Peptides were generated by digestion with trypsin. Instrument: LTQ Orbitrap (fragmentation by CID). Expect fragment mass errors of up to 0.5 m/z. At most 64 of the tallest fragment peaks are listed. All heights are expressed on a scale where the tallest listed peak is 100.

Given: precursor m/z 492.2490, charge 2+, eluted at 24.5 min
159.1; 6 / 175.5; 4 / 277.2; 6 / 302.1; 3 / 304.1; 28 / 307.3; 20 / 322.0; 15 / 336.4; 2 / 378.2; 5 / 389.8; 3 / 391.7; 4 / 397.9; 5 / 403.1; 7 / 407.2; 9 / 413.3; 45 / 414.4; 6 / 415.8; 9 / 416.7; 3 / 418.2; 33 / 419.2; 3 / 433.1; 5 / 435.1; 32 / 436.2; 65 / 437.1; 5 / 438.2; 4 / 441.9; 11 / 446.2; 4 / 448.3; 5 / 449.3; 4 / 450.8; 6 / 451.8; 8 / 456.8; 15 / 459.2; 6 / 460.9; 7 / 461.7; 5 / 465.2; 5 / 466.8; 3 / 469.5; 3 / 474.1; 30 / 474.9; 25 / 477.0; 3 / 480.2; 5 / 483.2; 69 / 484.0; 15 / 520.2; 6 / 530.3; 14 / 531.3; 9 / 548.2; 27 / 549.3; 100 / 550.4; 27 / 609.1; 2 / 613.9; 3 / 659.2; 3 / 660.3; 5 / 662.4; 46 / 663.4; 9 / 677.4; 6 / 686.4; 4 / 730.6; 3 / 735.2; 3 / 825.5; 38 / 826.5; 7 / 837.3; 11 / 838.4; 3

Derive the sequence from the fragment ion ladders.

The precursor has m/z 492.2490 and charge 2+, which gives a neutral mass of 982.483 Da.

The y ions, taken from the C-terminus, build up from water plus a proton (19.018):
y2 307.3: +288.3 = tentatively C(+57.02) + K/Q, order unknown
y3 436.2: +128.9 = E
y4 549.3: +113.1 = L/I
y5 662.4: +113.1 = L/I
y6 825.5: +163.1 = Y
Beyond the last y ion, up to the whole peptide (MH+): 158.0 = tentatively A + S, or G + T, order unknown

b ladder as read from the N-terminus, with a proton (1.007) as the base:
b2 159.1: +158.1 = tentatively A + S, or G + T, order unknown
b3 322.0: +162.9 = Y
b4 435.1: +113.1 = L/I
b5 548.2: +113.1 = L/I
b6 677.4: +129.2 = E
b7 837.3: +159.9 = C(+57.02)
MH+ minus water minus the last b ion: 128.2 = K/Q

Combined: [158.1]YLLEC(cam)(K/Q). These steps give only the mass of each gap. Mass does not tell L from I, so L stands for either.

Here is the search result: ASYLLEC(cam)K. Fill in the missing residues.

Gap 158.1 -> AS (158.069)
Peptide mass: 982.479 Da (calculated).

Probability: 99%
Ion assignments: 549.3 [y4] | 483.2 [precursor-H2O²⁺] | 436.2 [y3] | 662.4 [y5] | 413.3 [y6²⁺] | 825.5 [y6] | 435.1 [b4] | 304.1 [b3-H2O] | 550.4 [y4 13C] | 548.2 [b5] | 307.3 [y2] | 322.0 [b3] | 456.8 [y7²⁺] | 530.3 [b5-H2O] | 837.3 [b7] | 663.4 [y5 13C] | 407.2 [a4] | 826.5 [y6 13C] | 159.1 [b2] | 677.4 [b6] | 437.1 [y3 13C] | 838.4 [b7 13C]